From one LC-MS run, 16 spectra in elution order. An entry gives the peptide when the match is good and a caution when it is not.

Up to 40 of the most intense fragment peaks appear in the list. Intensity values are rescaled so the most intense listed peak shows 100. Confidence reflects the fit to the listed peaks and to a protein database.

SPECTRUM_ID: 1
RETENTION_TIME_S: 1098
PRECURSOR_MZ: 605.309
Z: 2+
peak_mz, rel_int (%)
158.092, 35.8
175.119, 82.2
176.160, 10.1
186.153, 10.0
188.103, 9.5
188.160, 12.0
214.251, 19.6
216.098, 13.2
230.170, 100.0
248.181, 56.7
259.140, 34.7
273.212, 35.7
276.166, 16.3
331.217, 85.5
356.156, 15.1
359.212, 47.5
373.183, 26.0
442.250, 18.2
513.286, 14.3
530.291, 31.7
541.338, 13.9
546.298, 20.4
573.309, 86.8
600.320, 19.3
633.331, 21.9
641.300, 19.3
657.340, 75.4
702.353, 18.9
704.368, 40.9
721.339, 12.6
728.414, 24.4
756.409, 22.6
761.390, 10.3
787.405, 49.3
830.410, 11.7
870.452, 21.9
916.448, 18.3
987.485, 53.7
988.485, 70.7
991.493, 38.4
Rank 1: (tmt)-EM(ox)ASGVNTR (confidence 0.99)
Mods: a TMT 6/10/11-plex tag on the N-terminus and oxidation on M2
Fragment matches:
158.092 → y(1)-NH3
175.119 → y(1)
216.098 → internal ASG
230.170 → whole tag
259.140 → y(2)-NH3
276.166 → y(2)
331.217 → a(1)
359.212 → b(1)
373.183 → y(3)-NH3
442.250 → b(2)-CH4SO
513.286 → b(3)-CH4SO
546.298 → y(5)
573.309 → parent-CH4SO(2+)
600.320 → b(4)-CH4SO
633.331 → y(6)
657.340 → b(5)-CH4SO
704.368 → y(7)
721.339 → b(5)
756.409 → b(6)-CH4SO
787.405 → y(8)-CH4SO
870.452 → b(7)-CH4SO
916.448 → b(7)-H2O

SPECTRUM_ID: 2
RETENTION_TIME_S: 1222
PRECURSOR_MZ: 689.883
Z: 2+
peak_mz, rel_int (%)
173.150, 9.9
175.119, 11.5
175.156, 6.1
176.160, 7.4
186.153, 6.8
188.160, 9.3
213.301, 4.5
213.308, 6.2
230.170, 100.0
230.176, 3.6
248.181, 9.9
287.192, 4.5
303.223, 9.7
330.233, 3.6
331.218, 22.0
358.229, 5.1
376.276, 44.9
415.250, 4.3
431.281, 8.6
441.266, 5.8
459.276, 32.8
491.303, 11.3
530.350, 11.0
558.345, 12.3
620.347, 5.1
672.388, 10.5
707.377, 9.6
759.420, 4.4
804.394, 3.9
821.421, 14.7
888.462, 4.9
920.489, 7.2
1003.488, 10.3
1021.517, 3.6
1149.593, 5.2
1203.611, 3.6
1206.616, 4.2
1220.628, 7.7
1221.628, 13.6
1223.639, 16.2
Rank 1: (tmt)-QSSSVGSQTLR (confidence 0.60)
Fragment matches:
175.119 → y(1)
230.170 → whole tag
330.233 → a(1)
358.229 → b(1)
1021.517 → y(10)

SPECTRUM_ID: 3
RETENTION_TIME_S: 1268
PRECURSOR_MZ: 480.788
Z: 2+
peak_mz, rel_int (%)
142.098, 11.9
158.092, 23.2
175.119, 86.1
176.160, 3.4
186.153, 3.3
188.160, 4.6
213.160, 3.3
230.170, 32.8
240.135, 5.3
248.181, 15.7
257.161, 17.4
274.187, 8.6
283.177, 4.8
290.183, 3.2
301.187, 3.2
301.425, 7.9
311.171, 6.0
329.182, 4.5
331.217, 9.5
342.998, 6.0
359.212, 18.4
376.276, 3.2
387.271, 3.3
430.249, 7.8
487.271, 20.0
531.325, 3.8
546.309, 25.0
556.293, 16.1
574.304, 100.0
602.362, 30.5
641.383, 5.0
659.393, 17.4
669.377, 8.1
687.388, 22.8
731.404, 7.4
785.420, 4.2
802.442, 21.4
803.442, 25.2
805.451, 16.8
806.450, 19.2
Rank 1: (tmt)-EAGSIVR (confidence 0.99)
Mods: a TMT 6/10/11-plex tag on the N-terminus
Fragment matches:
158.092 → y(1)-NH3
175.119 → y(1)
213.160 → internal IV
230.170 → whole tag
257.161 → y(2)-NH3
274.187 → y(2)
329.182 → internal AGSI
331.217 → a(1)
359.212 → b(1)
387.271 → y(3)
430.249 → b(2)
487.271 → b(3)
531.325 → y(5)
546.309 → a(4)
556.293 → b(4)-H2O
574.304 → b(4)
602.362 → y(6)
659.393 → a(5)
669.377 → b(5)-H2O
687.388 → b(5)

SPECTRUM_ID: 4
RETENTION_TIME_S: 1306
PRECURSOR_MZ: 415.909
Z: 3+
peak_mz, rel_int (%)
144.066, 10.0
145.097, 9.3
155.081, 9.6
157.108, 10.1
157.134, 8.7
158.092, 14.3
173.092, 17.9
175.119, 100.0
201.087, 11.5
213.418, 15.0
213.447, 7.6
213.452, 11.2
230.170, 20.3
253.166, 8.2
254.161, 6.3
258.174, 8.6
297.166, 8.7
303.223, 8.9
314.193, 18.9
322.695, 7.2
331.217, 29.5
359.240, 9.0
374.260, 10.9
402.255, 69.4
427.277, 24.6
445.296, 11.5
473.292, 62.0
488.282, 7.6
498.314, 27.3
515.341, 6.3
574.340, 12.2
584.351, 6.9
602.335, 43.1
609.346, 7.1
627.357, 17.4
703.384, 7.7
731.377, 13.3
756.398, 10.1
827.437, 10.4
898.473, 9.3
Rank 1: (tmt)-TAAEEALRR (confidence 0.99)
Mods: a TMT 6/10/11-plex tag on the N-terminus
Fragment matches:
157.108 → y(1)-H2O
158.092 → y(1)-NH3
173.092 → internal AE-CO
175.119 → y(1)
201.087 → internal AE
230.170 → whole tag
258.174 → y(4)(2+)
303.223 → a(1)
314.193 → y(2)-NH3
322.695 → y(5)(2+)
331.217 → b(1)
374.260 → a(2)
402.255 → b(2)
427.277 → y(3)-NH3
445.296 → a(3)
473.292 → b(3)
498.314 → y(4)-NH3
515.341 → y(4)
574.340 → a(4)
602.335 → b(4)
627.357 → y(5)-NH3
703.384 → a(5)
731.377 → b(5)
756.398 → y(6)-NH3
827.437 → y(7)-NH3
898.473 → y(8)-NH3

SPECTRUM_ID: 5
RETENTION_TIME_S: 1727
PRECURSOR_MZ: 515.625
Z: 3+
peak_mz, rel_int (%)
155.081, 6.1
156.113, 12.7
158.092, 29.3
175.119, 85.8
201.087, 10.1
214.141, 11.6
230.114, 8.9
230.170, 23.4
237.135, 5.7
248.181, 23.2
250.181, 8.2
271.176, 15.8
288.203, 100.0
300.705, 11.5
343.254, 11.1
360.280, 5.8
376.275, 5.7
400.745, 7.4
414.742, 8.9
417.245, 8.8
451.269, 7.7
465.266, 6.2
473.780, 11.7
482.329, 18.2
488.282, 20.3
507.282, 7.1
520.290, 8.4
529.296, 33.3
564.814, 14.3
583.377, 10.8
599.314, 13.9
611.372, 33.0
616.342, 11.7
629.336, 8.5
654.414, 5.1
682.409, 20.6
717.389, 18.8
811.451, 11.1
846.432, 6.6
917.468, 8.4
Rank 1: (tmt)-LREAETQAEIR (confidence 0.99)
Mods: a TMT 6/10/11-plex tag on the N-terminus
Fragment matches:
158.092 → y(1)-NH3
175.119 → y(1)
201.087 → internal EA
230.114 → internal TQ
230.170 → whole tag
250.181 → b(2)(2+)
271.176 → y(2)-NH3
288.203 → y(2)
343.254 → b(1)
414.742 → b(5)(2+)
417.245 → y(3)
465.266 → b(6)(2+)
482.329 → b(2)-NH3
488.282 → y(4)
520.290 → b(7)-H2O(2+)
529.296 → b(7)(2+)
564.814 → b(8)(2+)
599.314 → y(5)-NH3
611.372 → b(3)-NH3
616.342 → y(5)
629.336 → b(9)(2+)
682.409 → b(4)-NH3
717.389 → y(6)
811.451 → b(5)-NH3
846.432 → y(7)
917.468 → y(8)

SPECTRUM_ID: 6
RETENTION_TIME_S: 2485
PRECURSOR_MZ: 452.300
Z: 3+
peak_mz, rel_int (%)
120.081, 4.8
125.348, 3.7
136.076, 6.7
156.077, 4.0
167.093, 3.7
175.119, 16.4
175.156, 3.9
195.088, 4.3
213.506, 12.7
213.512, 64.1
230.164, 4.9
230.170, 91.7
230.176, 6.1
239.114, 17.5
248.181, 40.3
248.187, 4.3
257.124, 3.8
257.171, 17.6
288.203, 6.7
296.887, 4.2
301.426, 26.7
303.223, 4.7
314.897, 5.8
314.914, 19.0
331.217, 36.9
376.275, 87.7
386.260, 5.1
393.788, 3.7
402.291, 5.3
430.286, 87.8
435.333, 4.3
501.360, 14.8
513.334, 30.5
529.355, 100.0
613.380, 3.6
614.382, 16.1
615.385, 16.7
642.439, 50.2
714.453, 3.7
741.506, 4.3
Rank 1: (tmt)-TVVLVTHK(tmt) (confidence 0.99)
Mods: a TMT 6/10/11-plex tag on the N-terminus and a TMT 6/10/11-plex tag on K8
Fragment matches:
230.170 → whole tag
239.114 → internal TH
257.171 → y(2)(2+)
303.223 → a(1)
331.217 → b(1)
376.275 → y(1)
402.291 → a(2)
430.286 → b(2)
501.360 → a(3)
513.334 → y(2)
529.355 → b(3)
614.382 → y(3)
642.439 → b(4)
741.506 → b(5)

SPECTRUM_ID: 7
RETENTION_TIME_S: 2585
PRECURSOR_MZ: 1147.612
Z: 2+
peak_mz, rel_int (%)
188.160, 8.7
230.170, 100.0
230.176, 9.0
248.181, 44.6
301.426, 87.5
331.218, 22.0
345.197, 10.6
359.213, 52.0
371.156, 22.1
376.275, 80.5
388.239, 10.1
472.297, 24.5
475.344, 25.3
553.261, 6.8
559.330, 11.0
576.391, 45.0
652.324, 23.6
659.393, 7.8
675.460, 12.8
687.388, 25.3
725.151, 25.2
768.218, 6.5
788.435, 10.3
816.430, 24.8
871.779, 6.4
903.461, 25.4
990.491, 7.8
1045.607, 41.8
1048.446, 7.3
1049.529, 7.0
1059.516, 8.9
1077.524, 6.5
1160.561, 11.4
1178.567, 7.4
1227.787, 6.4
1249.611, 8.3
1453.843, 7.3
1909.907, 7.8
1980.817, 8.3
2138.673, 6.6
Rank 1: (tmt)-ELSQESSSTAPGSEVTVK(tmt) (confidence 0.99)
Mods: a TMT 6/10/11-plex tag on the N-terminus and a TMT 6/10/11-plex tag on K18
Fragment matches:
230.170 → whole tag
331.218 → a(1)
359.213 → b(1)
371.156 → internal PGSE
376.275 → y(1)
472.297 → b(2)
475.344 → y(2)
559.330 → b(3)
576.391 → y(3)
659.393 → a(4)
675.460 → y(4)
687.388 → b(4)
788.435 → a(5)
816.430 → b(5)
903.461 → b(6)
990.491 → b(7)
1045.607 → y(8)
1049.529 → a(8)
1059.516 → b(8)-H2O
1077.524 → b(8)
1160.561 → b(9)-H2O
1178.567 → b(9)
1249.611 → b(10)

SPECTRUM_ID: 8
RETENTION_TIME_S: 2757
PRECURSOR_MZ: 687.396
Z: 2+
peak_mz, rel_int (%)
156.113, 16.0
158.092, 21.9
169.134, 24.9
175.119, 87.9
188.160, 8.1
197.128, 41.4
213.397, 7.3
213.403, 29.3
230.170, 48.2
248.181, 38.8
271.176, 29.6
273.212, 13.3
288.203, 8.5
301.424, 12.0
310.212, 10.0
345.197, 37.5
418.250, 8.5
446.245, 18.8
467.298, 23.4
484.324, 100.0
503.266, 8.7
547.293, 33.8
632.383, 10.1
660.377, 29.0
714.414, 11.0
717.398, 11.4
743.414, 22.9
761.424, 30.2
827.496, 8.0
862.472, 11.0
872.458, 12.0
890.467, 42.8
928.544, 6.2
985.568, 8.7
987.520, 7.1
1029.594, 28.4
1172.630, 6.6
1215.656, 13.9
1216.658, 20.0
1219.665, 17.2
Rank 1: (tmt)-DTTLTEPVIR (confidence 0.99)
Mods: a TMT 6/10/11-plex tag on the N-terminus
Fragment matches:
158.092 → y(1)-NH3
169.134 → internal PV-CO
175.119 → y(1)
197.128 → internal PV
230.170 → whole tag
271.176 → y(2)-NH3
288.203 → y(2)
310.212 → internal PVI
345.197 → b(1)
418.250 → a(2)
446.245 → b(2)
467.298 → y(4)-NH3
484.324 → y(4)
547.293 → b(3)
632.383 → a(4)
660.377 → b(4)
714.414 → y(6)
743.414 → b(5)-H2O
761.424 → b(5)
827.496 → y(7)
862.472 → a(6)
872.458 → b(6)-H2O
890.467 → b(6)
928.544 → y(8)
987.520 → b(7)
1029.594 → y(9)

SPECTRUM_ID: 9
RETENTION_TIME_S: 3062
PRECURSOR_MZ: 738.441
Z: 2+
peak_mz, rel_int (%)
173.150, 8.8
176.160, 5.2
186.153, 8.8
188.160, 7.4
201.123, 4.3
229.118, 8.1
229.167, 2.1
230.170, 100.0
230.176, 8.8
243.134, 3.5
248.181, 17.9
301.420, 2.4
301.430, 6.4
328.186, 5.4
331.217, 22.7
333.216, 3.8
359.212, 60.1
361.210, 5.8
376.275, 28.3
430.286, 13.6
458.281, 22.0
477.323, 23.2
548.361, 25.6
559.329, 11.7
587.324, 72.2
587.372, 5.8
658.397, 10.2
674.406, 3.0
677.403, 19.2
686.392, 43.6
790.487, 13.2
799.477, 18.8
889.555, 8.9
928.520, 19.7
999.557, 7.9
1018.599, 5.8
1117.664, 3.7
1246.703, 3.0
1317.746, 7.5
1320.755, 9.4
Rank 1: (tmt)-EVEVIEATK(tmt) (confidence 0.99)
Mods: a TMT 6/10/11-plex tag on the N-terminus and a TMT 6/10/11-plex tag on K9
Fragment matches:
201.123 → internal VE-CO
229.118 → internal VE
230.170 → whole tag
243.134 → internal IE
328.186 → internal VEV
331.217 → a(1)
359.212 → b(1)
376.275 → y(1)
430.286 → a(2)
458.281 → b(2)
477.323 → y(2)
548.361 → y(3)
587.324 → b(3)
658.397 → a(4)
677.403 → y(4)
686.392 → b(4)
790.487 → y(5)
799.477 → b(5)
889.555 → y(6)
928.520 → b(6)
999.557 → b(7)
1018.599 → y(7)
1117.664 → y(8)

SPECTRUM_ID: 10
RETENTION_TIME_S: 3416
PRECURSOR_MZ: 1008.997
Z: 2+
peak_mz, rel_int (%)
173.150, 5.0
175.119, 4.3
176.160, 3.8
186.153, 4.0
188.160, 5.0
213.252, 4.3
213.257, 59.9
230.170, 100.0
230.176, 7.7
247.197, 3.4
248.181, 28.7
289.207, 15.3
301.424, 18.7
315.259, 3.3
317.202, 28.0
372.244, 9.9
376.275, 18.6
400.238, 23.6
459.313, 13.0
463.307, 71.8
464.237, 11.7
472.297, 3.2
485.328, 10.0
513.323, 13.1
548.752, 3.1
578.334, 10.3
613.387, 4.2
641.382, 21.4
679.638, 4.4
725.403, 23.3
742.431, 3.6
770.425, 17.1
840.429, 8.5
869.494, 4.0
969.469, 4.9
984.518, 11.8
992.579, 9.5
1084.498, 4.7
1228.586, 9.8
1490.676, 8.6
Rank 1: (tmt)-SM(ox)IQEVDEDFDSK(tmt) (confidence 0.99)
Mods: a TMT 6/10/11-plex tag on the N-terminus, oxidation on M2 and a TMT 6/10/11-plex tag on K13
Fragment matches:
230.170 → whole tag
289.207 → a(1)
317.202 → b(1)
376.275 → y(1)
400.238 → b(2)-CH4SO
463.307 → y(2)
464.237 → b(2)
513.323 → b(3)-CH4SO
578.334 → y(3)
641.382 → b(4)-CH4SO
725.403 → y(4)
770.425 → b(5)-CH4SO
840.429 → y(5)
869.494 → b(6)-CH4SO
969.469 → y(6)
984.518 → b(7)-CH4SO
1084.498 → y(7)
1228.586 → b(9)-CH4SO
1490.676 → b(11)-CH4SO

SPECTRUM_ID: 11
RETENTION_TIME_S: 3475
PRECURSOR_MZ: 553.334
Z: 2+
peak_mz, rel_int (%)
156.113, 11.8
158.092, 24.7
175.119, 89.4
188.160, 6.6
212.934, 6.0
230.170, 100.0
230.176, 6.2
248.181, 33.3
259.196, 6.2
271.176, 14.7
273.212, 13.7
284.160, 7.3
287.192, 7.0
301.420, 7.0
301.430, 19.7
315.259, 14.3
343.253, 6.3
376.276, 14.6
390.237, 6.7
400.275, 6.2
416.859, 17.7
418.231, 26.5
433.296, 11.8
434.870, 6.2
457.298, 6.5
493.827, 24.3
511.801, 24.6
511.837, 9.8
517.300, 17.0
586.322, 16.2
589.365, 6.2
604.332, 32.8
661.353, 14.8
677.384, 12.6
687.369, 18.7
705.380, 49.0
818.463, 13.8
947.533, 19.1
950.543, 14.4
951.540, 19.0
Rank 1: (tmt)-GMVSTLLR (confidence 0.99)
Mods: a TMT 6/10/11-plex tag on the N-terminus
Fragment matches:
158.092 → y(1)-NH3
175.119 → y(1)
230.170 → whole tag
259.196 → a(1)
271.176 → y(2)-NH3
287.192 → b(1)
390.237 → a(2)
418.231 → b(2)
517.300 → b(3)
586.322 → b(4)-H2O
589.365 → y(5)
604.332 → b(4)
677.384 → a(5)
687.369 → b(5)-H2O
705.380 → b(5)
818.463 → b(6)

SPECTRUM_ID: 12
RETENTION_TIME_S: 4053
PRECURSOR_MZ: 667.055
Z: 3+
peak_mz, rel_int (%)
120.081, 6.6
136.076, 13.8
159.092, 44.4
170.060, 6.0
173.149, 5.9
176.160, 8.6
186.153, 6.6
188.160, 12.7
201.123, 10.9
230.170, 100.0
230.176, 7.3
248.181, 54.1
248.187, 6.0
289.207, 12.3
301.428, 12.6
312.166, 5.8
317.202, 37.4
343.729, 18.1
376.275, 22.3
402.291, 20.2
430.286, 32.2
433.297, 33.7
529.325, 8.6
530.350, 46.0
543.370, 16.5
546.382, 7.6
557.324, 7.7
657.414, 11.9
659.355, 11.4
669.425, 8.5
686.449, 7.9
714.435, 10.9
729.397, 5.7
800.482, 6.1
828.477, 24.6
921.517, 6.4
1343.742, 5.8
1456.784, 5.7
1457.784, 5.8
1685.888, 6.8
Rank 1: (tmt)-SIINGNWAIDRPGK(tmt) (confidence 0.99)
Mods: a TMT 6/10/11-plex tag on the N-terminus and a TMT 6/10/11-plex tag on K14
Fragment matches:
159.092 → imm W
230.170 → whole tag
289.207 → a(1)
317.202 → b(1)
343.729 → y(4)(2+)
376.275 → y(1)
402.291 → a(2)
430.286 → b(2)
433.297 → y(2)
530.350 → y(3)
543.370 → b(3)
657.414 → b(4)
669.425 → y(4)-NH3
686.449 → y(4)
714.435 → b(5)
800.482 → a(6)
828.477 → b(6)
1456.784 → y(11)
1457.784 → y(11) M+1

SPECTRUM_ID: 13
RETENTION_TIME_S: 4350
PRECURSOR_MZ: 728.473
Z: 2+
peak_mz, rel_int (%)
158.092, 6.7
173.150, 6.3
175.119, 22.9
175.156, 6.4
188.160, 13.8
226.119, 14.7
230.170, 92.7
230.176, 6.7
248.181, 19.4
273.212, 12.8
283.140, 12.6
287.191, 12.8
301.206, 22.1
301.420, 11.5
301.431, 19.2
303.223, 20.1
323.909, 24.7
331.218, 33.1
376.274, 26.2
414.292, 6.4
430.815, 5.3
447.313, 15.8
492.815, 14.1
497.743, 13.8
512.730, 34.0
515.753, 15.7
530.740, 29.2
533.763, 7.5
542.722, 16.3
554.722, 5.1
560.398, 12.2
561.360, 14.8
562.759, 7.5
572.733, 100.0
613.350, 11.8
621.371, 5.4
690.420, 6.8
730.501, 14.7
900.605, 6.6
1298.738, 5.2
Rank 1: (tmt)-TPQGIGLLAK(tmt) (confidence 0.99)
Mods: a TMT 6/10/11-plex tag on the N-terminus and a TMT 6/10/11-plex tag on K10
Fragment matches:
230.170 → whole tag
303.223 → a(1)
331.218 → b(1)
376.274 → y(1)
447.313 → y(2)
560.398 → y(3)
613.350 → b(4)
730.501 → y(5)
900.605 → y(7)

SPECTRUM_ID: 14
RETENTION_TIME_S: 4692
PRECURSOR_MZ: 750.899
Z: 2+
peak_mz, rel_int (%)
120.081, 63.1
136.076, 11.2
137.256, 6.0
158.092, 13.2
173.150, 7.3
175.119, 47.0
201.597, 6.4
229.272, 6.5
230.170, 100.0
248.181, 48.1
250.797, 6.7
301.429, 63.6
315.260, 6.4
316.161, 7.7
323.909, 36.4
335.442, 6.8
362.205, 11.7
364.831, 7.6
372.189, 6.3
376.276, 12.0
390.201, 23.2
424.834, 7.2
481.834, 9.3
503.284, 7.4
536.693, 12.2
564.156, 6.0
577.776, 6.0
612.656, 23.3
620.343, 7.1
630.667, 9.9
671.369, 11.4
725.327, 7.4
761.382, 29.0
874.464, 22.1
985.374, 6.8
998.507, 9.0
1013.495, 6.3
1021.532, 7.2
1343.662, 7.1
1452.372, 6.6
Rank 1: (tmt)-C(cam)LNSGLFFASR (confidence 0.99)
Mods: a TMT 6/10/11-plex tag on the N-terminus and carbamidomethylation on C1
Fragment matches:
120.081 → imm F
158.092 → y(1)-NH3
175.119 → y(1)
230.170 → whole tag
316.161 → y(3)-NH3
362.205 → a(1)
372.189 → internal LNSG
390.201 → b(1)
503.284 → b(2)
761.382 → b(5)
874.464 → b(6)
998.507 → y(9)
1021.532 → b(7)

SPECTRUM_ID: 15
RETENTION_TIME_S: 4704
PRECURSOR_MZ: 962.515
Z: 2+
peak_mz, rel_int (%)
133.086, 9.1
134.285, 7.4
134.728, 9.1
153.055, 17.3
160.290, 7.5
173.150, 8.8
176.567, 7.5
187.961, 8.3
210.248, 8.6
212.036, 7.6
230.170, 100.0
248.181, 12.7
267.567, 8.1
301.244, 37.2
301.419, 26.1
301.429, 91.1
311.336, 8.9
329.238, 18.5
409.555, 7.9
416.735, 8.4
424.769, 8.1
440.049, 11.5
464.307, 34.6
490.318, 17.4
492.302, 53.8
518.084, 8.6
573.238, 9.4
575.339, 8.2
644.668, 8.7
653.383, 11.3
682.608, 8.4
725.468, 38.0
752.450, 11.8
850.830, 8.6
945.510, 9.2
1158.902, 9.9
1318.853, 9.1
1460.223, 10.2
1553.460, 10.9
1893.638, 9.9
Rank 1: (tmt)-VYM(ox)PC(cam)LYVYNK(tmt) (confidence 0.98)
Mods: a TMT 6/10/11-plex tag on the N-terminus, oxidation on M3, carbamidomethylation on C5 and a TMT 6/10/11-plex tag on K11
Fragment matches:
230.170 → whole tag
301.244 → a(1)
329.238 → b(1)
464.307 → a(2)
490.318 → y(2)
492.302 → b(2)
575.339 → b(3)-CH4SO
653.383 → y(3)
752.450 → y(4)
945.510 → b(6)-CH4SO

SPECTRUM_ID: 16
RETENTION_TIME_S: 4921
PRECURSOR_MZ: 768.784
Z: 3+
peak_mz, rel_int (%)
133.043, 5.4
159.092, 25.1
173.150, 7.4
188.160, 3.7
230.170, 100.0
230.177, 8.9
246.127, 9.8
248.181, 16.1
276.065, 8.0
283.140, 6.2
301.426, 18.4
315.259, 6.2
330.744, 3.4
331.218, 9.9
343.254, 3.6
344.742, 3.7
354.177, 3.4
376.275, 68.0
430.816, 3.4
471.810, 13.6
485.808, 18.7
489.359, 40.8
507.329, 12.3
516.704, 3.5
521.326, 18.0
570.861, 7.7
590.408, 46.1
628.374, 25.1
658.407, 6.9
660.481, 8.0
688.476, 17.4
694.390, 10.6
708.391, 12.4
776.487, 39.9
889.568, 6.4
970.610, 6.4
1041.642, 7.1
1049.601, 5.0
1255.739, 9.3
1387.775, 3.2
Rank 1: (tmt)-TK(tmt)PGQAVDC(cam)IWTIK(tmt) (confidence 0.99)
Mods: a TMT 6/10/11-plex tag on the N-terminus, a TMT 6/10/11-plex tag on K2, carbamidomethylation on C9 and a TMT 6/10/11-plex tag on K14
Fragment matches:
133.043 → imm C(cam)
159.092 → imm W
230.170 → whole tag
276.065 → internal DC(cam)
283.140 → internal PGQ
331.218 → b(1)
344.742 → b(2)(2+)
354.177 → internal PGQA
376.275 → y(1)
485.808 → b(5)(2+)
489.359 → y(2)
521.326 → b(6)(2+)
570.861 → b(7)(2+)
590.408 → y(3)
628.374 → b(8)(2+)
660.481 → a(2)
688.476 → b(2)
708.391 → b(9)(2+)
776.487 → y(4)
889.568 → y(5)
970.610 → b(5)
1041.642 → b(6)
1049.601 → y(6)
1255.739 → b(8)

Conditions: Species: Mus musculus. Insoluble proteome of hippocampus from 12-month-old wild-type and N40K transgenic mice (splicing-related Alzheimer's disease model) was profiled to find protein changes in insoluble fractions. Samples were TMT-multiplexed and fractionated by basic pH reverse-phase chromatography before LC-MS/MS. Sample conditions: run type: fraction series; material: hippocampus; time: 12 months of age; extract: RIPA-insoluble fraction (8 M urea, 2% SDS); tmt mix: wild type and N40K transgenic; fraction: 28. Digestion was done with trypsin. Which instrument and fragmentation? Q Exactive HF and HCD.